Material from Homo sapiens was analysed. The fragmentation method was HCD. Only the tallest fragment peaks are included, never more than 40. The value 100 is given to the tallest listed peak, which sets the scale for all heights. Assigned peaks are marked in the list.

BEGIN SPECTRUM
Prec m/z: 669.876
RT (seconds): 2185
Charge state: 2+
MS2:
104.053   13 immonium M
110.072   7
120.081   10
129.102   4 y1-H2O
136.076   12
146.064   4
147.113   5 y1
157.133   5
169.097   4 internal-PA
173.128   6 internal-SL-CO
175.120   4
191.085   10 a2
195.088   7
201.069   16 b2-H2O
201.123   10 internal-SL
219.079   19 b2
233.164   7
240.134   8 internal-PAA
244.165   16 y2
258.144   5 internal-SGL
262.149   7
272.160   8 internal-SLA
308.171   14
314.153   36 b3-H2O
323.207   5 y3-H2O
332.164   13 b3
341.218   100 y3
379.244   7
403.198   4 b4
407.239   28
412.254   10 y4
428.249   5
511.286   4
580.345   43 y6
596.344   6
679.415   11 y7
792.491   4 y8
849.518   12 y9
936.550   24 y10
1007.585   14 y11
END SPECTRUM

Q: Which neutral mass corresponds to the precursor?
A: That works out to 1337.737 Da: (m/z − 1.00728) × 2.

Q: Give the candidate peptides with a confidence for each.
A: MSLASGLVPAAPPK (confidence 0.99)

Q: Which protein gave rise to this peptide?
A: Microtubule-associated protein 4 (MAP4, P27816), residues 741 to 754.

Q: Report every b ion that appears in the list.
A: b2, b3 and b4.

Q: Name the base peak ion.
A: At m/z 341.218 the ion is y3, which denotes the last 3 residues (PPK), charge 1+.